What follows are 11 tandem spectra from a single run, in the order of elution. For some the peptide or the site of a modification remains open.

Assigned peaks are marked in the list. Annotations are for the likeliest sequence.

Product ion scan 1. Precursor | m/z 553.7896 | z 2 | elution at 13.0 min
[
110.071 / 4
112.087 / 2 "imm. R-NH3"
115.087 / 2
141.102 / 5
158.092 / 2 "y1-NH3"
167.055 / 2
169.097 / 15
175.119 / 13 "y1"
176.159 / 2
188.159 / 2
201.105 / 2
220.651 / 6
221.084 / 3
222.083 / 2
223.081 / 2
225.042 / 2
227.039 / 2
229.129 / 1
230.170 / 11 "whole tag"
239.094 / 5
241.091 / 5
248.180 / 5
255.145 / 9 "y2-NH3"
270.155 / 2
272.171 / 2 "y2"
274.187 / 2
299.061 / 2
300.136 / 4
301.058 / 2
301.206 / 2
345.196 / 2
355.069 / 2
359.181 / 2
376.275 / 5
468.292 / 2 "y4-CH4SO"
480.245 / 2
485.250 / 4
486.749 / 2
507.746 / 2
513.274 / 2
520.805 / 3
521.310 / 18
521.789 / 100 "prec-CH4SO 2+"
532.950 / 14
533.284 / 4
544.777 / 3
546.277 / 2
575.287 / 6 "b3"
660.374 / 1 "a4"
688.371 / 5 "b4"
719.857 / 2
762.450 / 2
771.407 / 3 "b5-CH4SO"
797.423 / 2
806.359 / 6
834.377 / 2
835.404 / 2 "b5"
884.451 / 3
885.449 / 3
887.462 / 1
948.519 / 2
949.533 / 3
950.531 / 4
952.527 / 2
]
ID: [TMT6plex]-SEELM[Oxidation]PR (90%)

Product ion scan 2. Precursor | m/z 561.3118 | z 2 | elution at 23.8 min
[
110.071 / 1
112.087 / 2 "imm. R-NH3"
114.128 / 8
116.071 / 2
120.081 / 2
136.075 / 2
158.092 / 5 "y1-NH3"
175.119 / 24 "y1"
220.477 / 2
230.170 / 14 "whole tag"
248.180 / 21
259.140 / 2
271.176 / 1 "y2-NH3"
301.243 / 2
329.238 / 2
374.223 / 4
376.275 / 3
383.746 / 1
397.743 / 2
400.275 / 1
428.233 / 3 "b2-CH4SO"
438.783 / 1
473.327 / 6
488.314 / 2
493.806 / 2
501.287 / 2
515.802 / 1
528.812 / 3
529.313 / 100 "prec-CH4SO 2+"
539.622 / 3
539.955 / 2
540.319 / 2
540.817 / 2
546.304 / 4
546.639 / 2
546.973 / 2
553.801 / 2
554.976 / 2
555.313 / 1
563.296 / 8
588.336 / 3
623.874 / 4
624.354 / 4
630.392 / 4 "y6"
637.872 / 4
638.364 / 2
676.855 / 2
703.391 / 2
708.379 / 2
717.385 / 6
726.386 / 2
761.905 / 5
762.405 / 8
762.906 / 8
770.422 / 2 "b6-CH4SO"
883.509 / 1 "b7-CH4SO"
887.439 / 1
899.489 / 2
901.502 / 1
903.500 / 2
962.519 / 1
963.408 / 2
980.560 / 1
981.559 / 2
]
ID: [TMT6plex]-M[Oxidation]DGLTALR (90%)

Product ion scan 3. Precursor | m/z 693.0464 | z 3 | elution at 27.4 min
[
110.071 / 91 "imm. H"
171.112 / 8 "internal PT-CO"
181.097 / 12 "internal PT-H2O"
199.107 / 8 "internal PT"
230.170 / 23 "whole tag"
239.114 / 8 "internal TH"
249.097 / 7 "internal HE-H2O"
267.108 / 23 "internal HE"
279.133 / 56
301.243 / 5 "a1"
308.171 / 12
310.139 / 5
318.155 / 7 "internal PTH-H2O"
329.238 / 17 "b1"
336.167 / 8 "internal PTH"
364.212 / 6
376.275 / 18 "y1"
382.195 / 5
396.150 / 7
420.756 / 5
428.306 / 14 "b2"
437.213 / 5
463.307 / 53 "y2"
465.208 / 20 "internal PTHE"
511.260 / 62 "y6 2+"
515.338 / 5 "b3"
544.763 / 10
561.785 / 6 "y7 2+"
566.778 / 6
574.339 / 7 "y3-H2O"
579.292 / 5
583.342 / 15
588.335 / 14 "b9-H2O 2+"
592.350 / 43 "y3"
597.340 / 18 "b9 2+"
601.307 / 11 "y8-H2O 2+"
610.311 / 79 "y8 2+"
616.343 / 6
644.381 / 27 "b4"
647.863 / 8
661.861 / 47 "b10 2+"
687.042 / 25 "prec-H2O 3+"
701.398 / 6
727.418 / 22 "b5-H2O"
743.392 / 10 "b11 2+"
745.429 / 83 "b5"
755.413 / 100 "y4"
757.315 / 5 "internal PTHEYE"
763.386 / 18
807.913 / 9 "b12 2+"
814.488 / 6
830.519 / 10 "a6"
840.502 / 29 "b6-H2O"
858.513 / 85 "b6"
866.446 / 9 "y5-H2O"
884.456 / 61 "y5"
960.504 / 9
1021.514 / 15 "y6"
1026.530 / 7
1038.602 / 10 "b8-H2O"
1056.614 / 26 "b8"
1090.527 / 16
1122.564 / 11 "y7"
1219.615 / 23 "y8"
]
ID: [TMT6plex]-VVSETIPTHEYESK[TMT6plex] (99%)

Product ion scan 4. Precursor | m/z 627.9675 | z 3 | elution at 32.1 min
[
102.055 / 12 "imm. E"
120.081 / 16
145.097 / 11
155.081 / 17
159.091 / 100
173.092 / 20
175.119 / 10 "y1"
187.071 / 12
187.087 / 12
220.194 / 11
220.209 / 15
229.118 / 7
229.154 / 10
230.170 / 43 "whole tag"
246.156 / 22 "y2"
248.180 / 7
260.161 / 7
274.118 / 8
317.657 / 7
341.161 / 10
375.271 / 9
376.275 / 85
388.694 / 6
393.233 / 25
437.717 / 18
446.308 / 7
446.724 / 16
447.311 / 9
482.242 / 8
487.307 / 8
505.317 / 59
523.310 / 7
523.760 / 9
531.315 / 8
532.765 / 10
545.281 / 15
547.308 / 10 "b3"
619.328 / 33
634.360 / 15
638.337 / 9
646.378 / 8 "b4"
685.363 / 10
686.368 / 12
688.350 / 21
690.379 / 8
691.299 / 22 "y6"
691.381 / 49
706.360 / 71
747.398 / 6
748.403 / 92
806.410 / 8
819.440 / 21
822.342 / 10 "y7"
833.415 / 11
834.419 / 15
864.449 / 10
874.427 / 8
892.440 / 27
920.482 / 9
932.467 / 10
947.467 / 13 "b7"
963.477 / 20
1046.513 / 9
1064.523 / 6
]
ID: [TMT6plex]-M[Oxidation]AVVEGDLMTDNDAR (90%)
Probable co-eluting peptide: [TMT6plex]-YPESWATAGGEEK[TMT6plex] (3+), giving y1 376.275, y2 505.317, b3 619.328, y3 634.360, y4 691.381, b4 706.360, y5 748.403, y6 819.440, b5 892.440, y7 920.482, b6 963.477, b7 1064.523

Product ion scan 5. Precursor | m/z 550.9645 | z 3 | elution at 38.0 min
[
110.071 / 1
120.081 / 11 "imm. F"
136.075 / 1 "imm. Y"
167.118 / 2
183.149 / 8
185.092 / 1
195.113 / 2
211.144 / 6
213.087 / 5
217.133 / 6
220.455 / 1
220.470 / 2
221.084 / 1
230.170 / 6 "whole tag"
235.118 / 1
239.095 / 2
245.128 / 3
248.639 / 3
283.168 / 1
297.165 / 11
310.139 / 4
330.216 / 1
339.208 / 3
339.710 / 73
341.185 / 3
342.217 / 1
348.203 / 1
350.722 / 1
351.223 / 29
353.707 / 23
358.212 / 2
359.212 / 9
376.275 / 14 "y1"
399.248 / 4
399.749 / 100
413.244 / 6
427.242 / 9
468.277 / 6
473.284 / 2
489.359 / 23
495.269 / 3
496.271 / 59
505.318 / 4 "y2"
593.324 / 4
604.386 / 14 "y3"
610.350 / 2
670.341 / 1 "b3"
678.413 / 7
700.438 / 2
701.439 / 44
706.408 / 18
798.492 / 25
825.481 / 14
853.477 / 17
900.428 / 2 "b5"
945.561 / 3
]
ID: [TMT6plex]-NYYTEFVEK[TMT6plex] (90%)
Probable co-eluting peptide: [TMT6plex]-EHPLFPPDLK[TMT6plex] (3+), giving y2 489.359, b2 496.271, b3 593.324, y4 701.439, b4 706.408, y5 798.492, b5 853.477, y6 945.561

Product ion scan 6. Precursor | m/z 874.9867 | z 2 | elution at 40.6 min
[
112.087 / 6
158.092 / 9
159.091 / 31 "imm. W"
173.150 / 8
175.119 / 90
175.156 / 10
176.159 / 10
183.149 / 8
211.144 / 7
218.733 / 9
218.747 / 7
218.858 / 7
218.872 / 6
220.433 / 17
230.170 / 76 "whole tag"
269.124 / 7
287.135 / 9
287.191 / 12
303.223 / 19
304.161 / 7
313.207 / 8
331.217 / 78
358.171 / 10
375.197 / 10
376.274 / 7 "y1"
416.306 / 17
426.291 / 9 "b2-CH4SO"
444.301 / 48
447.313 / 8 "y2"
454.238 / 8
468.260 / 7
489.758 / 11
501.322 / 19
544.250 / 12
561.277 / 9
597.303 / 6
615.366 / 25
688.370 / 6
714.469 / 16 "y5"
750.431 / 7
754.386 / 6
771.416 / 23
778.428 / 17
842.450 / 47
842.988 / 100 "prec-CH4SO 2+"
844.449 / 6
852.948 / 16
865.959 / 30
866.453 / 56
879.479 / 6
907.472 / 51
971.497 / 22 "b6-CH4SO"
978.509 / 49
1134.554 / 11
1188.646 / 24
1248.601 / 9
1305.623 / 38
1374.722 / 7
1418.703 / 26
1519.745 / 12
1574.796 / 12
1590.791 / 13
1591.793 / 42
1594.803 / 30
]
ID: [TMT6plex]-M[Oxidation]LEWETPAVAK[TMT6plex] (55%); else something else (45%)

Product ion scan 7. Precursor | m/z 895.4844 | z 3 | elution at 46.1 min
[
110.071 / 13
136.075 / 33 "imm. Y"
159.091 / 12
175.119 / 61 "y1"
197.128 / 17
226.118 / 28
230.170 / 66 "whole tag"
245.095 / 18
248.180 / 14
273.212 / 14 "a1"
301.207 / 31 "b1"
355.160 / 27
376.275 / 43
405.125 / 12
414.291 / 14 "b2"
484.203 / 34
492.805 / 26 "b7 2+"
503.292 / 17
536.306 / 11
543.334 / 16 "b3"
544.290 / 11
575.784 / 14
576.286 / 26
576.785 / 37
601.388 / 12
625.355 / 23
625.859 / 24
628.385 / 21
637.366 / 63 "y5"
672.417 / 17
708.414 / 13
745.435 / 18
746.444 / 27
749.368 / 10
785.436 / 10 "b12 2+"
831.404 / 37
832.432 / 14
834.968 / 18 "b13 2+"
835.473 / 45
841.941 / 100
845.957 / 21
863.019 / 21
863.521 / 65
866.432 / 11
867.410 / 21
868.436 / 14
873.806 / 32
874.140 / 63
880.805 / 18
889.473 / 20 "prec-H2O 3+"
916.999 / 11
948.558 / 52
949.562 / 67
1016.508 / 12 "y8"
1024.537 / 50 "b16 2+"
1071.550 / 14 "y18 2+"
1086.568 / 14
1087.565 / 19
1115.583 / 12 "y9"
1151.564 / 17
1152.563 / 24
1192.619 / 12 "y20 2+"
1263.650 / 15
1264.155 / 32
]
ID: [TMT6plex]-ALEALTRPC[Carbamidomethyl]TVQVYTDSLYVR (90%)

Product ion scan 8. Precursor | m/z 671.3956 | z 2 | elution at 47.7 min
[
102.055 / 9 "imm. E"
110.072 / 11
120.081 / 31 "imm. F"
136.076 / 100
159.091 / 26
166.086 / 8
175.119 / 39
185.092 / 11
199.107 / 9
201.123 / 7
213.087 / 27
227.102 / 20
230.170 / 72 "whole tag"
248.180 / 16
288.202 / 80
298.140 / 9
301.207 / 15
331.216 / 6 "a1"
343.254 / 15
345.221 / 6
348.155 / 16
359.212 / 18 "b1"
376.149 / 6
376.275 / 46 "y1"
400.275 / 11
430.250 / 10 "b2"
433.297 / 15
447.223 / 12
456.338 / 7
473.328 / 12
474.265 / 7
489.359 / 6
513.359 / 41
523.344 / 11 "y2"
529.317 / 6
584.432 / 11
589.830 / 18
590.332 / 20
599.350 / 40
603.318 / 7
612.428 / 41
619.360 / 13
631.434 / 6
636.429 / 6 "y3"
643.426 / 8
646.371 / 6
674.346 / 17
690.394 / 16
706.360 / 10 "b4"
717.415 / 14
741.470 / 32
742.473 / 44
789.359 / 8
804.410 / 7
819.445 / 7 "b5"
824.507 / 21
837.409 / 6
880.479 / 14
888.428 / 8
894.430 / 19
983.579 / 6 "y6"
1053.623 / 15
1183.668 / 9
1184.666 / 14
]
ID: [TMT6plex]-EAFELFK[TMT6plex] (90%)
Probable co-eluting peptide: [TMT6plex]-LLGVPDYEGYAEEVAR (3+), giving y1 175.119, b2 456.338, y4 474.265, b3 513.359, b4 612.428, y6 674.346, b6 824.507, y7 837.409, y8 894.430

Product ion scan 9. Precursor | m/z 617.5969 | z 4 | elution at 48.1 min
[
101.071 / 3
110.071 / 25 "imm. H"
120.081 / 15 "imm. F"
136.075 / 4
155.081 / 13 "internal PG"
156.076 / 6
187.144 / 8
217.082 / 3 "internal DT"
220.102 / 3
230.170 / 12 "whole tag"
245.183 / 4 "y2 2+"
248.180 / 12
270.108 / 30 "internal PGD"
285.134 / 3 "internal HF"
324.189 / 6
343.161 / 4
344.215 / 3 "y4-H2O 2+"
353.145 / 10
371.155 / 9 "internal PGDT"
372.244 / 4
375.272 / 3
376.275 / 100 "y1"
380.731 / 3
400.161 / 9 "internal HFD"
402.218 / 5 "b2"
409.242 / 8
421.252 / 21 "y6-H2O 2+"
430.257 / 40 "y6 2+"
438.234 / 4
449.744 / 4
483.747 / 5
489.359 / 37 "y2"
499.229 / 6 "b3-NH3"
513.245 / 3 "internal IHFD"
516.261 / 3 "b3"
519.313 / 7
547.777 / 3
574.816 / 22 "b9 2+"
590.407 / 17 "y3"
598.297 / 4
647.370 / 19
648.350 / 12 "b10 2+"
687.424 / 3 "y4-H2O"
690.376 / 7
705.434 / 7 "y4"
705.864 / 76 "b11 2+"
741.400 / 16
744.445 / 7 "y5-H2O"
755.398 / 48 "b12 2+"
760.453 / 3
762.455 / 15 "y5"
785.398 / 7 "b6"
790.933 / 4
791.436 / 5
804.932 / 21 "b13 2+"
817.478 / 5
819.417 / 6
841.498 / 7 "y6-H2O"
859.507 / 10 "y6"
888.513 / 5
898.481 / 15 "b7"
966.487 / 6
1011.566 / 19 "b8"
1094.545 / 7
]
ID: [TMT6plex]-GDNTPAIIHFDVVPGDTLK[TMT6plex] (99%)

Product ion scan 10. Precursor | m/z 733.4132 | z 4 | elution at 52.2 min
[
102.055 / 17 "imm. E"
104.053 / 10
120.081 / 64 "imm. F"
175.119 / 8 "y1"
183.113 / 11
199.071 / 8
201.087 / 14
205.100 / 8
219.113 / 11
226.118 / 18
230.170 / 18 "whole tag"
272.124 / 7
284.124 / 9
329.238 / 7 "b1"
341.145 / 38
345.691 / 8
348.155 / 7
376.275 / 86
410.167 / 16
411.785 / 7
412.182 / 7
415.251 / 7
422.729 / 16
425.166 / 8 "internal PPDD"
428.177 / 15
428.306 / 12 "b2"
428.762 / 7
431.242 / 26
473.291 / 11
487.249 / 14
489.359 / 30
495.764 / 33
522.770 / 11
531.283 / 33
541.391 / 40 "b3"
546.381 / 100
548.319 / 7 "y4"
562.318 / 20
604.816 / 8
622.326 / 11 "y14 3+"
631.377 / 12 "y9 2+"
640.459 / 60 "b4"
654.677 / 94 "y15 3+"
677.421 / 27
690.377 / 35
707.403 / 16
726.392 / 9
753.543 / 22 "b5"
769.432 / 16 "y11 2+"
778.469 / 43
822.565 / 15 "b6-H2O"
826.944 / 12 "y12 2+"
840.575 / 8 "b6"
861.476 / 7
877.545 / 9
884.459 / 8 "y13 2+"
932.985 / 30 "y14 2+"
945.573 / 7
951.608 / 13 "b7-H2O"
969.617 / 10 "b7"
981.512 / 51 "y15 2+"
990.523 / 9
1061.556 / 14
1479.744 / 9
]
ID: [TMT6plex]-VVLVLSEPPDDFEGGEIK[TMT6plex]PIYR (99%)

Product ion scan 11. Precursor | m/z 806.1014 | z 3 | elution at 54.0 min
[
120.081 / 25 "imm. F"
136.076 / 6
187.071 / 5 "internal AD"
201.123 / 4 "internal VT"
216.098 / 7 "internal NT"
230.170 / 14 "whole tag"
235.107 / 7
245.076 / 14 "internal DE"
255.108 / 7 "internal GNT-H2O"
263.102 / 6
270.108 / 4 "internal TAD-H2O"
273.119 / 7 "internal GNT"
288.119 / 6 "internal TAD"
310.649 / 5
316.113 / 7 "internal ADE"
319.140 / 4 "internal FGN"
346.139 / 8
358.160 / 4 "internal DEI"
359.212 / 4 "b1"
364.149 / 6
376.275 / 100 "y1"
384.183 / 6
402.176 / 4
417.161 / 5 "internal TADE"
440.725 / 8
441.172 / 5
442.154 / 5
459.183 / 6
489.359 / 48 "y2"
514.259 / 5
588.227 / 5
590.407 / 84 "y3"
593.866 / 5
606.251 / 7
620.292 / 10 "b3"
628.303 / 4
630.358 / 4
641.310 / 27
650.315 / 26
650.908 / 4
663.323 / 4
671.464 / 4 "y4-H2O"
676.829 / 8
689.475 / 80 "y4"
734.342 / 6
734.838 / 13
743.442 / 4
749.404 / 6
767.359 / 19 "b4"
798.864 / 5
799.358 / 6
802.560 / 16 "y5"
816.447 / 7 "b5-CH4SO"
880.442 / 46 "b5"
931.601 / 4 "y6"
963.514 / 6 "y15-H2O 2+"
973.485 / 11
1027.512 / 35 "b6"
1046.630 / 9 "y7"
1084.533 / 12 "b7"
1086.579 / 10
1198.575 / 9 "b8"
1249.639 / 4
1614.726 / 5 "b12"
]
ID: [TMT6plex]-ENM[Oxidation]FLFGNTADEIVTLK[TMT6plex] (99%)

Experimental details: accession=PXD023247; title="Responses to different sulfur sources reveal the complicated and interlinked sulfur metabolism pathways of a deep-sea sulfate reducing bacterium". The sample was prepared from Oceanidesulfovibrio marinus. Sample details: run type: fraction series; strain: CS1; material: cells. The protease here was trypsin. Data were collected with HCD fragmentation on Q Exactive Plus.